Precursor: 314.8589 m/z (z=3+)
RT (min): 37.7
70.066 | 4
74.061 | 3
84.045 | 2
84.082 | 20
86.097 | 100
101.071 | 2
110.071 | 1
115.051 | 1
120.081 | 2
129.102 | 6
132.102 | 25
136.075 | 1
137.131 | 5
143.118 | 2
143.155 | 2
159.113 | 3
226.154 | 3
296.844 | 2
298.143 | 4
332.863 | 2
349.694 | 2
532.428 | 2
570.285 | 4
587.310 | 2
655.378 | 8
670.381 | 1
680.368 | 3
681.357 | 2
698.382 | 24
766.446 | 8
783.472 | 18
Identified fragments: {"132.10": "y(1)", "226.15": "b(2)", "698.38": "b(7)", "349.69": "b(7)++", "680.37": "b(7)-H2O", "681.36": "b(7)-NH3", "115.05": "GG internal", "570.29": "PKETGG internal", "70.07": "imm. P", "74.06": "imm. T", "84.05": "imm. E-H2O", "84.08": "imm. K-NH3", "86.10": "imm. L/I"}
Rank 1: KPKETGGIL [0.90]
Mods: none
Elemental formula: C42H75N11O13
Theoretical neutral mass: 941.5546 Da
Precursor error: +0.3 ppm
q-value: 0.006
Species: Homo sapiens
Precursor neutral mass: 941.555 Da
Order not fixed by the main ion series: K1-P2, K3-G7

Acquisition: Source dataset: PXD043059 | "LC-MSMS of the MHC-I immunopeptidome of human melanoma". The biological material was derived from Homo sapiens. Recorded for this sample: extract: MHC class I immunoprecipitated peptides. Digestion: none; peptides measured without protease treatment. Acquired on orbitrap.